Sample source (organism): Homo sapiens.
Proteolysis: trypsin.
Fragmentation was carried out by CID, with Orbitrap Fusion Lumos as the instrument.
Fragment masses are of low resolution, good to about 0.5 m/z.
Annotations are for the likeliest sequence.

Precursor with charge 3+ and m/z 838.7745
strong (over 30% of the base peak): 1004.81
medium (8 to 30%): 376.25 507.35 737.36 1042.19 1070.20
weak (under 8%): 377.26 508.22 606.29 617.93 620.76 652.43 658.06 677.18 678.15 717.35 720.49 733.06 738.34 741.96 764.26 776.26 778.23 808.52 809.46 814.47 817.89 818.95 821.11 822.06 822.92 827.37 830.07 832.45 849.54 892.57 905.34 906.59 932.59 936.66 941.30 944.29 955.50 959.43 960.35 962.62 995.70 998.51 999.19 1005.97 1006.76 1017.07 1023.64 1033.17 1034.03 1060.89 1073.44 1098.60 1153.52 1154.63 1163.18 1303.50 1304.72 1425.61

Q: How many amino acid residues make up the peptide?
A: 18 residues in total.

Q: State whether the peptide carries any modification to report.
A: Yes, this peptide carries a TMT 6/10/11-plex tag on the N-terminus and a TMT 6/10/11-plex tag on K18.

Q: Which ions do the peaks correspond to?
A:
ion	m/z
y(1)	376.25
y(1) M+1	377.26
y(2)	507.35
y(2) M+1	508.22
y(3)	606.29
y(4)	720.49
b(4)	737.36
b(4) M+1	738.34
a(5)	808.52
y(5)	849.54
b(16)^2	1004.81
b(17)^2	1070.20

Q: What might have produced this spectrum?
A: (+229.16)-TWYGVPGYAAEQLENVMK(+229.16) [99%]

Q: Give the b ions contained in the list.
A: b4, b16 and b17.

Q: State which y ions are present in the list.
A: y1, y2, y3, y4 and y5.